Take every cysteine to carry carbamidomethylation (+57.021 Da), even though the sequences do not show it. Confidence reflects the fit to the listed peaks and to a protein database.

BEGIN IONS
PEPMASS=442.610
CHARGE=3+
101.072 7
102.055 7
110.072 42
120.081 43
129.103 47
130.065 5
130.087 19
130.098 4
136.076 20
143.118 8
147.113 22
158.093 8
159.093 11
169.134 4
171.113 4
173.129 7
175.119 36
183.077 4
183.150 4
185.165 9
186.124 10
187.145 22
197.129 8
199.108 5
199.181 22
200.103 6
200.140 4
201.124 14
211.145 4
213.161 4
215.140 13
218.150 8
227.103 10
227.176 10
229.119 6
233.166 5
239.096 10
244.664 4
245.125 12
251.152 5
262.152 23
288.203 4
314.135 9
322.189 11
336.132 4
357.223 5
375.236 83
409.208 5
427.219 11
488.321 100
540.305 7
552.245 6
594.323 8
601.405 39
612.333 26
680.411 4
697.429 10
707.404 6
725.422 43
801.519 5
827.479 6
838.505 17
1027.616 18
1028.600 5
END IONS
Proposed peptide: IGKPESLLIISR, 0.99
Mods: none; Chemical formula: C60H108N16O17; Theoretical neutral mass: 1324.8078 Da; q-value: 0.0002; Observed mass: 1324.808 Da; Order not fixed by the main ion series: I1-G2, P4-E5
Peaks accounted for: 102.055 -> E immonium; 143.118 -> a2; 158.093 -> y1-NH3; 171.113 -> b2; 173.129 -> int(SL-CO); 175.119 -> y1; 186.124 -> int(GK); 199.108 -> int(PE-CO); 199.181 -> int(LL-CO); 201.124 -> int(SL); 227.103 -> int(PE); 227.176 -> int(LL); 244.664 -> y4^2; 245.125 -> y2-NH3; 262.152 -> y2; 314.135 -> int(PES); 357.223 -> y3-H2O; 375.236 -> y3; 427.219 -> int(PESL); 488.321 -> y4; 540.305 -> int(PESLL); 594.323 -> b6-H2O; 601.405 -> y5; 612.333 -> b6; 697.429 -> a7; 707.404 -> b7-H2O; 725.422 -> b7; 801.519 -> y7; 838.505 -> b8; 1027.616 -> y9

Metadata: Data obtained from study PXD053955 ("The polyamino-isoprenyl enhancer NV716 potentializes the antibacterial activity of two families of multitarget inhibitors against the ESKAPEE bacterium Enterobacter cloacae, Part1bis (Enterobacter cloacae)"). The sample was sourced from Enterobacter cloacae. Experimental condition: strain: ATCC 23355; material: cell lysate; extract: streptavidin enrichment of click-labelled proteins. Proteolysis was carried out with trypsin. Spectra were acquired on Q Exactive Plus. The peak lists were processed by MaxQuant, which moves fragments of known charge to their 1+ m/z.